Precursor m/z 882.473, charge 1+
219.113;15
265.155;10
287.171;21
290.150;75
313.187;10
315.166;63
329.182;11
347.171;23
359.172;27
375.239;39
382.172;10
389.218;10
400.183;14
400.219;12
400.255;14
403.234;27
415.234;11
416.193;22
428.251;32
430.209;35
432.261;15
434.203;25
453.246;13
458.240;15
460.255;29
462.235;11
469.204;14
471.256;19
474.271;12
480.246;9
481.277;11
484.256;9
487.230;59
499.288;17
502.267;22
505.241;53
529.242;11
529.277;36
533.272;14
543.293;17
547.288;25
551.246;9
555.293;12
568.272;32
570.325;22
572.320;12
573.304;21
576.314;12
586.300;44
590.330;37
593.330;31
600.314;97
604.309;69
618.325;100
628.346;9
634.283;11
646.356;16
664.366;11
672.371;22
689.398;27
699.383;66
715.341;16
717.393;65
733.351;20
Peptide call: FAAIGSAVF (very strong)
PTMs: none
Chemical formula: C43H63N9O11
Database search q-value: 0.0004
Organism: Homo sapiens
Measured neutral mass: 881.466 Da
Residues the ladder does not order: F1-A2
Peak assignments:
618.325	b7
600.314	b7-18
290.150	b3
699.383	b8-18
717.393	b8
315.166	GSAV internal
375.239	a4
590.330	a7
529.277	b6-18
593.330	y6
460.255	b5
689.398	a8
403.234	b4
547.288	b6
646.356	y7-18
219.113	b2
432.261	a5
462.235	y5-18
329.182	AIGS internal
664.366	y7
313.187	AAIG internal
265.155	y2
480.246	y5

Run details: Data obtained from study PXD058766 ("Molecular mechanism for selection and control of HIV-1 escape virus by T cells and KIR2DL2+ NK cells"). The study's record names Homo sapiens and Human immunodeficiency virus 1. No protease digestion was performed before the peptides were measured. The experiment used Q Exactive HF as its mass spectrometer.